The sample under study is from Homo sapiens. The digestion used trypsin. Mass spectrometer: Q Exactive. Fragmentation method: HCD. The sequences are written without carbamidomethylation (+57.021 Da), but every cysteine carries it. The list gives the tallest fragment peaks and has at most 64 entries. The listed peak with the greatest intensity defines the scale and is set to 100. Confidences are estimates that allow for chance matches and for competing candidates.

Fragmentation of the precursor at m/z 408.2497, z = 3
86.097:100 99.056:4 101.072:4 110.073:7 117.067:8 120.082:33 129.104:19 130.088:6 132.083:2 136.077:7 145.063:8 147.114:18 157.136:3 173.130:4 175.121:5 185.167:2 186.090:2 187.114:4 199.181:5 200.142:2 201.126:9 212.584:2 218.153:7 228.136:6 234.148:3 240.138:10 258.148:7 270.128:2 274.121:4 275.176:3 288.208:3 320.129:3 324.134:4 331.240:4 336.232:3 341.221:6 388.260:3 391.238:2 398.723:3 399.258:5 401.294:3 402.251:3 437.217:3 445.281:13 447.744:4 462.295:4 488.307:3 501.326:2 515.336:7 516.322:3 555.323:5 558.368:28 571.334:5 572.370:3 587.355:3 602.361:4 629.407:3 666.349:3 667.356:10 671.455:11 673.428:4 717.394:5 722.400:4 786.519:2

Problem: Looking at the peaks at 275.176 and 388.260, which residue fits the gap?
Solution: Measured gap 113.084 versus residue mass 113.084: a match to leucine or isoleucine (L/I).

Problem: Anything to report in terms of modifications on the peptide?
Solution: No, none.

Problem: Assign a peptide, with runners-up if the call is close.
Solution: LGEHLTAILQK (very strong)

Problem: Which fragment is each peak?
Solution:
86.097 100 immonium L/I
99.056 4 n/a
101.072 4 immonium Q
110.073 7 immonium H
117.067 8 n/a
120.082 33 n/a
129.104 19 y_1-H2O
130.088 6 y_1-NH3
132.083 2 n/a
136.077 7 n/a
145.063 8 n/a
147.114 18 y_1
157.136 3 n/a
173.130 4 n/a
175.121 5 n/a
185.167 2 n/a
186.090 2 n/a
187.114 4 n/a
199.181 5 n/a
200.142 2 n/a
201.126 9 n/a
212.584 2 n/a
218.153 7 n/a
228.136 6 n/a
234.148 3 n/a
240.138 10 n/a
258.148 7 y_2-NH3
270.128 2 n/a
274.121 4 n/a
275.176 3 y_2
288.208 3 n/a
320.129 3 n/a
324.134 4 int(GEH)
331.240 4 n/a
336.232 3 n/a
341.221 6 n/a
388.260 3 y_3
391.238 2 n/a
398.723 3 n/a
399.258 5 n/a
401.294 3 n/a
402.251 3 prec-H2O+++
437.217 3 b_4
445.281 13 n/a
447.744 4 n/a
462.295 4 y_8++
488.307 3 n/a
501.326 2 n/a
515.336 7 n/a
516.322 3 n/a
555.323 5 y_10++
558.368 28 n/a
571.334 5 n/a
572.370 3 y_5
587.355 3 n/a
602.361 4 n/a
629.407 3 n/a
666.349 3 n/a
667.356 10 n/a
671.455 11 n/a
673.428 4 y_6
717.394 5 n/a
722.400 4 b_7
786.519 2 y_7

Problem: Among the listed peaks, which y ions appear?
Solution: y1, y2, y3, y5, y6, y7, y8 and y10.

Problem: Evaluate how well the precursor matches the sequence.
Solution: Error +15.6 ppm vs. calculated m/z 408.2433.

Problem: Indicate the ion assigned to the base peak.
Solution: m/z 86.097 is due to immonium L/I, that is, the immonium ion of leucine or isoleucine.

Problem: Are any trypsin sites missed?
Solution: It has none.